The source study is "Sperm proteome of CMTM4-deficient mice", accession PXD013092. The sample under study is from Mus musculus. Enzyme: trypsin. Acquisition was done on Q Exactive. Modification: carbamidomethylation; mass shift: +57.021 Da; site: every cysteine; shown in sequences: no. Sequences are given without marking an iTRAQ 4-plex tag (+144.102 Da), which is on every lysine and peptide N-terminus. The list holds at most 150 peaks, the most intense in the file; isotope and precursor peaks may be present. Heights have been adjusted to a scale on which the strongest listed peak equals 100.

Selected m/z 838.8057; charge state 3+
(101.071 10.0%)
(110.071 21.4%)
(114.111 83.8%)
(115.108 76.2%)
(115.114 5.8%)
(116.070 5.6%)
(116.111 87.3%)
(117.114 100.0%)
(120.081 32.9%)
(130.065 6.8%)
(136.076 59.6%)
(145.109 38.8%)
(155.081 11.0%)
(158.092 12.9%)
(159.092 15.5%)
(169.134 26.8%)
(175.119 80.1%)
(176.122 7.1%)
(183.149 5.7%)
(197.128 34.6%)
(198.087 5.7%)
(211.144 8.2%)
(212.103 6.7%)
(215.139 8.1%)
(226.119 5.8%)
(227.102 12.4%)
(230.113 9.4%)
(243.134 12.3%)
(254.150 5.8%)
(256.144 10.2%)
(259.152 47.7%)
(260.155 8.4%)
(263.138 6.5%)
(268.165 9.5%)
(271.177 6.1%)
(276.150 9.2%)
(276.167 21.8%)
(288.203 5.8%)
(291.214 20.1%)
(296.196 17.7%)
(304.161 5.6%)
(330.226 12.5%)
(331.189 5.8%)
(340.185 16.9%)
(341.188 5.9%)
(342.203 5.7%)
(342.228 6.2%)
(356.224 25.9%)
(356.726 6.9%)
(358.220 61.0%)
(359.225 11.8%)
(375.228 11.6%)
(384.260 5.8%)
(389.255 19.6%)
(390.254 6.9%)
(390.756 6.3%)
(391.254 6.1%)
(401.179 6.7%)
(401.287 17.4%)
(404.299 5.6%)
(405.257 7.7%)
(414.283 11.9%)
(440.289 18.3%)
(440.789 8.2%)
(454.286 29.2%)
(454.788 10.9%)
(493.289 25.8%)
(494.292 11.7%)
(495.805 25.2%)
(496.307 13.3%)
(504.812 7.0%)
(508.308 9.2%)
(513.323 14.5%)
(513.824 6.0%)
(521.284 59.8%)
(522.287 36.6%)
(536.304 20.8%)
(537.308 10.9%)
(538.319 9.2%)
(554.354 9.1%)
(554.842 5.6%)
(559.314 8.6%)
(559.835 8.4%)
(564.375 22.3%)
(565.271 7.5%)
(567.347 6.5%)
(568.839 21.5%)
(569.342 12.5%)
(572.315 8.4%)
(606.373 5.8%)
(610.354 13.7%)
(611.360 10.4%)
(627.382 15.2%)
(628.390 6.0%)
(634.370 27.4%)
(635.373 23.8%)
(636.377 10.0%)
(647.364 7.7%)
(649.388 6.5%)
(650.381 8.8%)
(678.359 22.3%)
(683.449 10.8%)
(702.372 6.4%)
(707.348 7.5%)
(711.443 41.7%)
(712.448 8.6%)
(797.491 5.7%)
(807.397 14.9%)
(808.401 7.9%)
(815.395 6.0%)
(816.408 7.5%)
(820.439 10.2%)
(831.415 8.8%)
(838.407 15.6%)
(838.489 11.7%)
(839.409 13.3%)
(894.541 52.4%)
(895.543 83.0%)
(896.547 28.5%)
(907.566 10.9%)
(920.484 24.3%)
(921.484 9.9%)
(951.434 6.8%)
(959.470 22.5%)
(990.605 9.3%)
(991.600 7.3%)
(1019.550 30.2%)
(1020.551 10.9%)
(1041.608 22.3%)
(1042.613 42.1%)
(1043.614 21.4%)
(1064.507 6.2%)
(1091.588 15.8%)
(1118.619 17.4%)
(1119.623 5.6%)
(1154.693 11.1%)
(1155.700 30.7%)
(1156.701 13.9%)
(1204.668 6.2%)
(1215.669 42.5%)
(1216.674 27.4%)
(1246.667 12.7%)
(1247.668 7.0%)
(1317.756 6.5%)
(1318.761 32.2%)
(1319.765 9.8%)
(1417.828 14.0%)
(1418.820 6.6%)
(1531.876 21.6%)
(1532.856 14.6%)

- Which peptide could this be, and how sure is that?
  FKFPVTQYPVVLEIFNER (0.99)

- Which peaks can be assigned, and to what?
  m/z 101.071: immonium Q
m/z 114.111: reporter
m/z 115.108: reporter
m/z 115.114: reporter
m/z 116.111: reporter
m/z 117.114: reporter
m/z 120.081: immonium F
m/z 136.076: immonium Y
m/z 145.109: cleaved tag
m/z 158.092: y1-NH3
m/z 175.119: y1
m/z 176.122: y1 iso1
m/z 296.196: internal-PVV
m/z 304.161: y2
m/z 342.203: internal-VLE
m/z 356.224: b3++
m/z 356.726: b3++ iso1
m/z 401.179: y3-NH3
m/z 454.286: b5++
m/z 454.788: b5++ iso1
m/z 495.805: b6-H2O++
m/z 496.307: b6-H2O++ iso1
m/z 504.812: b6++
m/z 559.835: b7-H2O++
m/z 564.375: b2
m/z 565.271: y4
m/z 568.839: b7++
m/z 569.342: b7++ iso1
m/z 678.359: y5
m/z 683.449: a3
m/z 711.443: b3
m/z 712.448: b3 iso1
m/z 807.397: y6
m/z 808.401: y6 iso1
m/z 907.566: b5
m/z 920.484: y7
m/z 921.484: y7 iso1
m/z 990.605: b6-H2O
m/z 991.600: b6-H2O iso1
m/z 1019.550: y8
m/z 1020.551: y8 iso1
m/z 1118.619: y9
m/z 1119.623: y9 iso1
m/z 1215.669: y10
m/z 1216.674: y10 iso1

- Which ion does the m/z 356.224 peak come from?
  The m/z 356.224 peak is b3++, meaning the first 3 residues (FKF), charge 2+.